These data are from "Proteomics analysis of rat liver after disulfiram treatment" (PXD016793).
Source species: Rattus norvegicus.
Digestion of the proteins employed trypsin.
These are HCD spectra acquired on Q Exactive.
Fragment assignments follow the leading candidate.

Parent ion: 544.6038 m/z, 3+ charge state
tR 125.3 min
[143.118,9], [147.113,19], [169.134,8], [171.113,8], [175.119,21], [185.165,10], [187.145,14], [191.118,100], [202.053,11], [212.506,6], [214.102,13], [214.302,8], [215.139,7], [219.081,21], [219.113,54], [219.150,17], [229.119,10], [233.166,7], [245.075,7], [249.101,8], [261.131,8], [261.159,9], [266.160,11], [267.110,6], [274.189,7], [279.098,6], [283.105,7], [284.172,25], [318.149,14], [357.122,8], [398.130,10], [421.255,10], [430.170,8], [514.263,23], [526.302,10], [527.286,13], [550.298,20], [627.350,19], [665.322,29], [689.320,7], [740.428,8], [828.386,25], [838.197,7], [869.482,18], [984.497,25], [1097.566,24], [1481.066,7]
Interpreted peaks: 175.119 [y1 +R] | 274.189 [y2 +V] | 421.255 [y3 +F] | 550.298 [y4 +E] | 665.322 [y5 +D] | 828.386 [y6 +Y] | 261.159 [b2 +IF] | 233.166 [a2]
Best match: IFVEESVYDEFVR
Reliability: near certain, 99%
Mods: none; Elemental formula: C76H110N16O24; Calculated monoisotopic mass: 1630.7879 Da; Matched intensity: 18%; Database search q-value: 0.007; Protein match: Aldehyde dehydrogenase 1A1 (Aldh1a1, P51647); Residues: 309-321; Taxon: Rattus norvegicus; Observed mass: 1630.790 Da